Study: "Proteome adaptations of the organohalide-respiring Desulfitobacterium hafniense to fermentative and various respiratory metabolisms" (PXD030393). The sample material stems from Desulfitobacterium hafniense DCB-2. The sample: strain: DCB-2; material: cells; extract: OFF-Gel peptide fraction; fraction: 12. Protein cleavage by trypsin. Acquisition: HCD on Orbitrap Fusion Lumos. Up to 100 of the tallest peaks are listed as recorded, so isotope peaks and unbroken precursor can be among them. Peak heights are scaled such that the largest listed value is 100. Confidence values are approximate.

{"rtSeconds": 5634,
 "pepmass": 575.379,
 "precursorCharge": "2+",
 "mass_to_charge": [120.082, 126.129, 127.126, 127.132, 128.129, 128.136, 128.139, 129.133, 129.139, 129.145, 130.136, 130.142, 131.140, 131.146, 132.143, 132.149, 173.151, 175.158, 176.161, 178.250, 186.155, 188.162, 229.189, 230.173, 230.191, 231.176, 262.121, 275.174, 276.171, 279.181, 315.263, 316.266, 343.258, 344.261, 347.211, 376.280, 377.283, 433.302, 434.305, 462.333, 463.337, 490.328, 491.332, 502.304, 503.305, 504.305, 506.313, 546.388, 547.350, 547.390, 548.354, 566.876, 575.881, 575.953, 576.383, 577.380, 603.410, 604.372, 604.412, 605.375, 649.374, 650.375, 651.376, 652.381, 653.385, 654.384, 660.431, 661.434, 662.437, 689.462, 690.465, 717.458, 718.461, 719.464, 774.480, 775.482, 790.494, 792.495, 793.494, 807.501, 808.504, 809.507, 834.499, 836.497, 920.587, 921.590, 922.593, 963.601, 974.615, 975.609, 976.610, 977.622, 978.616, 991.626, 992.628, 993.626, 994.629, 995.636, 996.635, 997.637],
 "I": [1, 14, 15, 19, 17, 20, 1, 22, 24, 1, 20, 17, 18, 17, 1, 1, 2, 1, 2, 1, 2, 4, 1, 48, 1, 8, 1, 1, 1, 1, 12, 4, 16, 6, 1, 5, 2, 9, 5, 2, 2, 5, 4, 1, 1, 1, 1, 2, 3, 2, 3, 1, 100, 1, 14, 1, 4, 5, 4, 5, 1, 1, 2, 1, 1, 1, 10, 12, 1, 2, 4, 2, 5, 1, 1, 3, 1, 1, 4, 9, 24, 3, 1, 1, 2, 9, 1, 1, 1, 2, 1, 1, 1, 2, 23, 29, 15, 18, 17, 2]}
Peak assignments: imm(F) (120.082), reporter ion (126.129), reporter ion (127.126), reporter ion (127.132), reporter ion (128.129), reporter ion (128.136), reporter ion (128.139), reporter ion (129.133), reporter ion (129.139), reporter ion (129.145), reporter ion (130.136), reporter ion (130.142), reporter ion (131.140), reporter ion (131.146), reporter ion 13C (132.143), reporter ion 13C (132.149), whole tag (230.173), whole tag 13C (231.176), FGG internal (262.121), a1 (315.263), a1 13C (316.266), b1 (343.258), b1 13C (344.261), y1 (376.280), y1 13C (377.283), y2 (433.302), y2 13C (434.305), a2 (462.333), b2 (490.328), y3 (546.388), b3 (547.350), y4 (603.410), b4 (604.372), y5 (660.431), a5 (689.462), b5 (717.458), b6 (774.480), y6 (807.501)
Sequences that fit:
  (tmt)-LFGGLGK(tmt): 99%
Mods: a TMT 6/10/11-plex tag on the N-terminus and a TMT 6/10/11-plex tag on K7
Molecular formula: C49[13C]8H94N10[15N]2O12
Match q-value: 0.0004
Protein: Glycolate oxidase iron-sulfur subunit (Dhaf_4384, B8FVI7)
Position in protein: 122-128
Species: Desulfitobacterium hafniense
Precursor neutral mass: 1148.743 Da